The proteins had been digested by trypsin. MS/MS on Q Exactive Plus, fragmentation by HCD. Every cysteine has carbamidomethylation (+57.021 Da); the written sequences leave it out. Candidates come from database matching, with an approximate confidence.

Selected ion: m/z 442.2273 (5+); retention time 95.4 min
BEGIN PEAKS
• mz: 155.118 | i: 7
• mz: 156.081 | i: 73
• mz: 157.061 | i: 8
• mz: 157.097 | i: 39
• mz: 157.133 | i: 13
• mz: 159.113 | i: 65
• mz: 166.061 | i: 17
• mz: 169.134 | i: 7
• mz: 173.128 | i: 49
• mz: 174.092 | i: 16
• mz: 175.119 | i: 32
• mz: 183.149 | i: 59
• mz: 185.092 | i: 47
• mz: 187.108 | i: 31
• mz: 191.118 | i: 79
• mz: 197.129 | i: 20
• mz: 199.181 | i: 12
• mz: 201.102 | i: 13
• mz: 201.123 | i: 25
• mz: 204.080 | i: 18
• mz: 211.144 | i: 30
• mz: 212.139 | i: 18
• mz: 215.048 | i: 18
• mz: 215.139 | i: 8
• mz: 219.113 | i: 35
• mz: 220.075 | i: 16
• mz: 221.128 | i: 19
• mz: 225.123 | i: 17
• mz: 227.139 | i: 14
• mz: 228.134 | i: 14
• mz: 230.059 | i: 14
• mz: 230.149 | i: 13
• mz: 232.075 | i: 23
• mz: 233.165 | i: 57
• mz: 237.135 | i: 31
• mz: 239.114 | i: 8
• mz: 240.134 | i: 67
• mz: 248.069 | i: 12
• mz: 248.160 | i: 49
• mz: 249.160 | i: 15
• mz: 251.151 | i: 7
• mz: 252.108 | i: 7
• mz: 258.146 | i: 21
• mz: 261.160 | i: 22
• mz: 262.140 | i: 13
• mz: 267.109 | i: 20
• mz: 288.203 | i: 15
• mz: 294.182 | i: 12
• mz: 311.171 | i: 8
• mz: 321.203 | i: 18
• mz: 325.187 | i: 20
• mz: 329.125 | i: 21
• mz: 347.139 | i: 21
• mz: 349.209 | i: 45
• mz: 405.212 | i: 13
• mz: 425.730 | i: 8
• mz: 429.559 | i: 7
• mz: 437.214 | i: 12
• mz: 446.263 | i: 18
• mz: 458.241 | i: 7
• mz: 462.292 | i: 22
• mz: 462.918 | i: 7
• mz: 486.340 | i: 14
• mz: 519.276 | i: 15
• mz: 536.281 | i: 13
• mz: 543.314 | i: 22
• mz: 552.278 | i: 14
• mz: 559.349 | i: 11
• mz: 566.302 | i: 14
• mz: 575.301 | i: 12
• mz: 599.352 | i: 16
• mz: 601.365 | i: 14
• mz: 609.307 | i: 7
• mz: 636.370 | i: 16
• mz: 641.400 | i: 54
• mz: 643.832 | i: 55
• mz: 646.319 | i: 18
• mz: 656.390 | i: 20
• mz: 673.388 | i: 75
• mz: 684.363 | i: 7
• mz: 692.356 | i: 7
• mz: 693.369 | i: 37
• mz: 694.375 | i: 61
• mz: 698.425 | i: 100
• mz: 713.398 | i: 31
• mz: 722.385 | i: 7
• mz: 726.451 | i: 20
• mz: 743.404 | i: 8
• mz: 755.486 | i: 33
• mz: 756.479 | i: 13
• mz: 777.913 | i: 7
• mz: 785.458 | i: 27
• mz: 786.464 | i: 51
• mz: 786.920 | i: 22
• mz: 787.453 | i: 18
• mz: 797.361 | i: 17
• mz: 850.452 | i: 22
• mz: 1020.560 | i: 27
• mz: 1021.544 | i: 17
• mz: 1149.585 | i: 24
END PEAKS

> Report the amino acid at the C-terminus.
K, lysine.

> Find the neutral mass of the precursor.
By the relation M = (m/z − 1.00728) × 5, M is 2206.100 Da.

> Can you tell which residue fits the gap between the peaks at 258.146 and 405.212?
Gap 147.066: phenylalanine (F), residue mass 147.068.

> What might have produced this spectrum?
GSLFACSVVHEGLHNHLTTK
Est. probability: 99%

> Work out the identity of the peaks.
{"a3+": 230.149, "b3-H2O+": 240.134, "y2+": 248.160, "b3+": 258.146, "int(CSV-H2O)": 329.125, "int(CSV)": 347.139, "y3+": 349.209, "b4+": 405.212, "y7++": 425.730, "y11+++": 429.559, "int(HEGL)": 437.214, "b5-H2O+": 458.241, "y4+": 462.292, "y10-H2O++": 566.302, "y10++": 575.301, "y5+": 599.352, "y11++": 643.832, "y12-H2O++": 684.363, "y12++": 693.369, "y6+": 713.398, "y14-NH3++": 777.913, "y7+": 850.452, "y9+": 1020.560}